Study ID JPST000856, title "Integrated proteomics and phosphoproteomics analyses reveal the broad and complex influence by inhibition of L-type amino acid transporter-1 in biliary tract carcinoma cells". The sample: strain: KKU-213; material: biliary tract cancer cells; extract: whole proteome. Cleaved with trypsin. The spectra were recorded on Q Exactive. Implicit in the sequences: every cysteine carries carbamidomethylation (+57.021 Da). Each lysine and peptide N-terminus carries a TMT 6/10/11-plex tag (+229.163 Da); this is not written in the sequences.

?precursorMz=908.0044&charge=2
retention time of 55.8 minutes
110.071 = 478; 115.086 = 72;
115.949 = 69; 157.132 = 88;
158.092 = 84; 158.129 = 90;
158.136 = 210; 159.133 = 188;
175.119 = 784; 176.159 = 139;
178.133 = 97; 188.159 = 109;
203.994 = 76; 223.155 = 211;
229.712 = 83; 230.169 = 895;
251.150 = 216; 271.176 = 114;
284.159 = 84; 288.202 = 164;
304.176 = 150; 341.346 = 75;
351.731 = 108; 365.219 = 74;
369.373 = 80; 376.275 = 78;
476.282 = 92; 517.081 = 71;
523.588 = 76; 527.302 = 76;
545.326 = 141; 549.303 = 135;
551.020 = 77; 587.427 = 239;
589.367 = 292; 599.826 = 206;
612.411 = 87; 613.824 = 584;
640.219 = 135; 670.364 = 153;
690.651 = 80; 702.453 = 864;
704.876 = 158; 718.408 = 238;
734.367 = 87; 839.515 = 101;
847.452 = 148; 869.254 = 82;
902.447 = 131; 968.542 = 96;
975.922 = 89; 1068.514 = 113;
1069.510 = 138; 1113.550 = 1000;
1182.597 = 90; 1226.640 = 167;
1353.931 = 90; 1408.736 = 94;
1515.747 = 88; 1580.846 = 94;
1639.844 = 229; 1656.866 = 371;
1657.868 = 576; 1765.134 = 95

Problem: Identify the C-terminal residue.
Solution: R, arginine.

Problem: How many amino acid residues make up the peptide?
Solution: Residues: 11.

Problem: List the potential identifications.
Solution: KN(+0.98)HEEEISTLR
Confidence in the match: 99%

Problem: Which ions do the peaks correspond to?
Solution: 110.071 immonium H, 158.092 y(1)-NH3, 175.119 y(1), 230.169 tag ion, 271.176 y(2)-NH3, 288.202 y(2), 476.282 y(4), 549.303 b(5)^2+, 587.427 b(1), 589.367 y(5), 613.824 b(6)^2+, 670.364 b(7)^2+, 702.453 b(2), 704.876 b(8)-H2O^2+, 718.408 y(6), 839.515 b(3), 847.452 y(7), 1113.550 y(9), 1226.640 b(6), 1408.736 b(8)-H2O

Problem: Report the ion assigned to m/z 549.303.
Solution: That's b(5)^2+ at m/z 549.303, in other words the first 5 residues (KNHEE), charge 2+.

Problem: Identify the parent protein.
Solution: Keratin, type I cytoskeletal 19 (KRT19, P08727), residues 216 to 226.

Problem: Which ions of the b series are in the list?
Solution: b1, b2, b3, b5, b6 and b7.